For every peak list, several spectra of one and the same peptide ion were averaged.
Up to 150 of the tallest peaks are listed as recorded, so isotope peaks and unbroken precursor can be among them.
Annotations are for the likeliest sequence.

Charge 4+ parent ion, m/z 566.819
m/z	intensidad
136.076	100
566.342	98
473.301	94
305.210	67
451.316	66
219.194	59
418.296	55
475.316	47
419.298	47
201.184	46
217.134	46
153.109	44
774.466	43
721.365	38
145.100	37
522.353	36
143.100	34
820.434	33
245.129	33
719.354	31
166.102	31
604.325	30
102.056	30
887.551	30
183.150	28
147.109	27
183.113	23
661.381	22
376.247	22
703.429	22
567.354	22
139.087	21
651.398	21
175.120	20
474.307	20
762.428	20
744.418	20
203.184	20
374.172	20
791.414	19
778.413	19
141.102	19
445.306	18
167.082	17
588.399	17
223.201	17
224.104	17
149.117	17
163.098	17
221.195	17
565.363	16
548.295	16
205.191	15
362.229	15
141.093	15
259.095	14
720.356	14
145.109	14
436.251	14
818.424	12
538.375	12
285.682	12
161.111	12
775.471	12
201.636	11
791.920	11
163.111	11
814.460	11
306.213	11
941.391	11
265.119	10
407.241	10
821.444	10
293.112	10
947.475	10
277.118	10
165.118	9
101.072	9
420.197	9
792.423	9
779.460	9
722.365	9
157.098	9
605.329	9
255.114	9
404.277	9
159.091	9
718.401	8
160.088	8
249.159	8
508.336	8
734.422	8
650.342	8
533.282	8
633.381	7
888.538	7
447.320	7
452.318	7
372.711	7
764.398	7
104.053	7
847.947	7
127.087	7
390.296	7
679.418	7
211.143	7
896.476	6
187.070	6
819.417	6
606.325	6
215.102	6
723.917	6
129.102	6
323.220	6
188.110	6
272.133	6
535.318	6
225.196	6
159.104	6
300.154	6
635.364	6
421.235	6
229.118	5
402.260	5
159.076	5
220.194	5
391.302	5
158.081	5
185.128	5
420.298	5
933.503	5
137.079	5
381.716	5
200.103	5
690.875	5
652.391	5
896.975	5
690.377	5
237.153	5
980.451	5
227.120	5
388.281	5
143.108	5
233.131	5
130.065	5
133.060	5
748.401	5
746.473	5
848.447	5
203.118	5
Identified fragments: 175.120 y1 | 420.197 y3 | 533.282 y4 | 604.325 y5 | 719.354 y6 | 818.424 y7 | 947.475 y8 | 690.377 y9(2+) | 791.414 y11(2+) | 847.947 y12(2+) | 896.476 y13(2+) | 402.260 b1 | 473.301 b2 | 723.917 b8(2+) | 272.133 y2-NH3 | 445.306 a2 | 102.056 immonium E | 104.053 immonium M | 305.210 cleaved tag | 306.213 cleaved tag 13C | 474.307 b2 13C | 605.329 y5 13C | 606.325 y5 13C2 | 690.875 y9(2+) 13C | 720.356 y6 13C | 791.920 y11(2+) 13C | 792.423 y11(2+) 13C2 | 819.417 y7 13C | 848.447 y12(2+) 13C | 896.975 y13(2+) 13C
Rank 1: [iTRAQ8plex]-PAPISDK[iTRAQ8plex]EVDAIMNR
Chance of being right: 0.90
Modified residues: an iTRAQ 8-plex tag on the N-terminus and an iTRAQ 8-plex tag on K7 | Monoisotopic mass: 2263.2456 Da | Share of listed intensity explained: 20% | Cleavages seen: 12 of 14 | Protein match: Transcription termination/antitermination protein NusG (nusG, P0AFG0) | Species: Escherichia coli

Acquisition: Source species: Escherichia coli. Fragmentation type: HCD.